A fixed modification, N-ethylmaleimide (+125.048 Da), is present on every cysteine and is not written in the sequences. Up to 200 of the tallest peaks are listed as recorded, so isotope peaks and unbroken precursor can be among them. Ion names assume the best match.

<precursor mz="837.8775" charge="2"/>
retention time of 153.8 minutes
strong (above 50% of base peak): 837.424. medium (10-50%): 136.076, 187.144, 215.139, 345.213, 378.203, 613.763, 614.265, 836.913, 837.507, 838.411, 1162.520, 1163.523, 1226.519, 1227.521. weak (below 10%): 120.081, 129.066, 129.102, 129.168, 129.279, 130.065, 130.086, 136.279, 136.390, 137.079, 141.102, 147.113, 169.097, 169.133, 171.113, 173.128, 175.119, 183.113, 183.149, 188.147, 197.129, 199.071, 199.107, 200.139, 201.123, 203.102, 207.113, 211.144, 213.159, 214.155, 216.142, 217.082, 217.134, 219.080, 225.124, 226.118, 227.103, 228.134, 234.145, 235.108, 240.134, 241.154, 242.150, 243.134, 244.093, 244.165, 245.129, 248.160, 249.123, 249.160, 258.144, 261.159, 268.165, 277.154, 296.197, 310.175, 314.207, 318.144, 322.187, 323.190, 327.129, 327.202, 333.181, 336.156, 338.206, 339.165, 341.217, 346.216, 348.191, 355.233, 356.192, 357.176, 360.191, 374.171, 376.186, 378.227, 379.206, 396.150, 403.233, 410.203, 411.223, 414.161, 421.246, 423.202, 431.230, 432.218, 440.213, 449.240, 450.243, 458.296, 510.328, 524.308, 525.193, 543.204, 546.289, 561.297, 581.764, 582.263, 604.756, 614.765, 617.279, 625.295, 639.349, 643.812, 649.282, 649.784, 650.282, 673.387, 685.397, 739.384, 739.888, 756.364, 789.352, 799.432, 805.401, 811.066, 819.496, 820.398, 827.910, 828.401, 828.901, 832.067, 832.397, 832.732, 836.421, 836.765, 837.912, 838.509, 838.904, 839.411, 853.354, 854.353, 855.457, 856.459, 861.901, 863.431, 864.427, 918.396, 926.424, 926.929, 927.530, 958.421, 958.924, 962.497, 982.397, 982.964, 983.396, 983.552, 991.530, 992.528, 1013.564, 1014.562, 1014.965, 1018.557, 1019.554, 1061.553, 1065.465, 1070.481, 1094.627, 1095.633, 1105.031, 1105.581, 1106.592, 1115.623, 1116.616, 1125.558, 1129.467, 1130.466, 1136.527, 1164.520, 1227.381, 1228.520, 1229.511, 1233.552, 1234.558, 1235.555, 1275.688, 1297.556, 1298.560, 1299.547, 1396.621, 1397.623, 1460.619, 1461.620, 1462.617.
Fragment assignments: 120.081 [imm F]; 136.076 [imm Y]; 137.079 [imm Y+i]; 141.102 [internal-AP-28]; 169.097 [internal-AP]; 175.119 [y1]; 187.144 [a2]; 188.147 [a2+i]; 197.129 [b2-18]; 203.102 [internal-TT]; 207.113 [internal-YA-28]; 215.139 [b2]; 216.142 [b2+i]; 217.134 [internal-PF-28]; 235.108 [internal-YA]; 245.129 [internal-PF]; 249.160 [internal-LY-28]; 277.154 [internal-LY]; 348.191 [internal-LYA]; 360.191 [b3-18]; 374.171 [internal-PFE]; 378.203 [b3]; 379.206 [b3+i]; 421.246 [a4]; 423.202 [y3]; 431.230 [b4-18]; 449.240 [b4]; 450.243 [b4+i]; 546.289 [b5]; 561.297 [y5-64]; 581.764 [y9-64^2]; 582.263 [y9-64^2+i]; 604.756 [y9-18^2]; 613.763 [y9^2]; 614.265 [y9^2+i]; 614.765 [y9^2+2i]; 617.279 [y10-64^2]; 625.295 [y5]; 649.282 [y10^2]; 649.784 [y10^2+i]; 650.282 [y10^2+2i]; 789.352 [y6-64]; 853.354 [y6]; 854.353 [y6+i]; 918.396 [y7-64]; 982.397 [y7]; 983.396 [y7+i]; 1065.465 [y8-64]; 1129.467 [y8]; 1130.466 [y8+i]; 1162.520 [y9-64]; 1163.523 [y9-64+i]; 1164.520 [y9-64+2i]; 1226.519 [y9]; 1227.521 [y9+i]; 1228.520 [y9+2i]; 1233.552 [y10-64]; 1234.558 [y10-64+i]; 1235.555 [y10-64+2i]; 1297.556 [y10]; 1298.560 [y10+i]; 1396.621 [y11-64]; 1397.623 [y11-64+i]; 1460.619 [y11]; 1461.620 [y11+i]; 1462.617 [y11+2i]
Rank 1: TLYAPFECTTTM[Oxidation]R (near certain, 99%)
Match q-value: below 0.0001

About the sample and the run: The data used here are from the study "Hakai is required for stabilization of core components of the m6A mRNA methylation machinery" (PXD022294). The sample comes from Drosophila melanogaster. Sample conditions: strain: S2R+; material: cells; genotype: control knockdown (lacZ dsRNA). Proteins were digested with trypsin. Note that the data were acquired on Q Exactive Plus with HCD fragmentation.